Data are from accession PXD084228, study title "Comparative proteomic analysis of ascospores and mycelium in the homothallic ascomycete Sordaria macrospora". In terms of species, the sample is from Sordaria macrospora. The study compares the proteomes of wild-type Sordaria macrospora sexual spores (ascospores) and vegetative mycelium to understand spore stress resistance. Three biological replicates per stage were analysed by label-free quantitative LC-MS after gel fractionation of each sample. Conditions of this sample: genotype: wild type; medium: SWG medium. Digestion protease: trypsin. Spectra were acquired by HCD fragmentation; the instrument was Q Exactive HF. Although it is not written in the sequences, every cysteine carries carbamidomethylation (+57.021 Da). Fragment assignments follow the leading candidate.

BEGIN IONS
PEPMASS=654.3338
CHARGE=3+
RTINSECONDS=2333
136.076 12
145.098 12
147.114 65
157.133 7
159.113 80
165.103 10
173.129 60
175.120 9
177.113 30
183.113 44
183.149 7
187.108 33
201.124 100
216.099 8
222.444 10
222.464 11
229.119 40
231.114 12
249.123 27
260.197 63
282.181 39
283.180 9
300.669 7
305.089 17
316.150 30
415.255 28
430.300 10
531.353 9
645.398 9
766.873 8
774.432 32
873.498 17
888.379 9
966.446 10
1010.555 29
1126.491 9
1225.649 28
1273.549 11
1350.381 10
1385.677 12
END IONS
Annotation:
147.114 y1
159.113 internal-SV-CO
173.129 a2
183.113 b2-H2O
187.108 internal-SV
201.124 b2
216.099 internal-NT
229.119 internal-VE
260.197 y2
282.181 b3-H2O
316.150 internal-SVE
430.300 y4
531.353 y5
645.398 y6
766.873 y14++
774.432 y7
873.498 y8
1010.555 y9
1225.649 y12
1385.677 y13
First choice: ISVEFCGGTHVENTGLIK - very high
PTMs: only the fixed ones | Explained intensity: 73% | Cleavages seen: 12 of 17 | Source protein: Alanine--tRNA ligase (ALA1, A0A8S8ZG11) | Residues: 856-873 | Order not shown by the fragments: I1-S2, V3-E4, G7-T9, G15-L16